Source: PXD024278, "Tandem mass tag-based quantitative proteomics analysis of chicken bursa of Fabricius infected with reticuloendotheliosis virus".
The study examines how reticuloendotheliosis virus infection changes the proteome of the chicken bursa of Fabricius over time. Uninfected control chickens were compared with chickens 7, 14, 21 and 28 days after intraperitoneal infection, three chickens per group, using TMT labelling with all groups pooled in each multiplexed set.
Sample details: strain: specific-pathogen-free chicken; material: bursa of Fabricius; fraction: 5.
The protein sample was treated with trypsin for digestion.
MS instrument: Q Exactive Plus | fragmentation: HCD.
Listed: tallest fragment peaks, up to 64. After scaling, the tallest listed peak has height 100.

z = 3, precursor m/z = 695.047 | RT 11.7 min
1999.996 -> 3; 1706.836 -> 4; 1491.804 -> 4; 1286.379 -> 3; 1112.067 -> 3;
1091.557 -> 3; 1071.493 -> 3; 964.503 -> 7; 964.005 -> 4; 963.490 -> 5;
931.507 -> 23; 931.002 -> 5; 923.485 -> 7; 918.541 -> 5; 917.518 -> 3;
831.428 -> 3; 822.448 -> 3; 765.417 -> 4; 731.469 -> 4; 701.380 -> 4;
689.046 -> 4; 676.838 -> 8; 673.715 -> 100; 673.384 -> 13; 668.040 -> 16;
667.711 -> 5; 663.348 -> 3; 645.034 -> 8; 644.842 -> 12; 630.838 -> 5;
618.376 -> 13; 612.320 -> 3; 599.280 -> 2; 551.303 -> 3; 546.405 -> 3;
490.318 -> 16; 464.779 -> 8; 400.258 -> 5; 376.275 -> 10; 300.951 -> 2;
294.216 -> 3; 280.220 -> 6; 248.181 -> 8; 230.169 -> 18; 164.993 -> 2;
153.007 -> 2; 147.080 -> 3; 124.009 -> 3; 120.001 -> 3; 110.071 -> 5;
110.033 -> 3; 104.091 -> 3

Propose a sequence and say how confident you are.
[+229.1629]-K[+229.1629]M[+15.9949]EESSGELQNK[+229.1629] (firm, 99%)

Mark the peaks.
y1 (376.28), y2 (490.32), y3 (618.38), y4 (731.47), y6 (917.52), b1²⁺ (294.22), b7²⁺ (612.32), b8²⁺ (676.84), precursor-CH4SO³⁺ (673.72), precursor-H2O³⁺ (689.05), intact tag (230.17)

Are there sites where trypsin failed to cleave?
Yes, 1: after K1.

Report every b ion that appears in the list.
b1, b7 and b8.

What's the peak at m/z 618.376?
That's y3 at m/z 618.376, in other words the last 3 residues (QNK), charge 1+.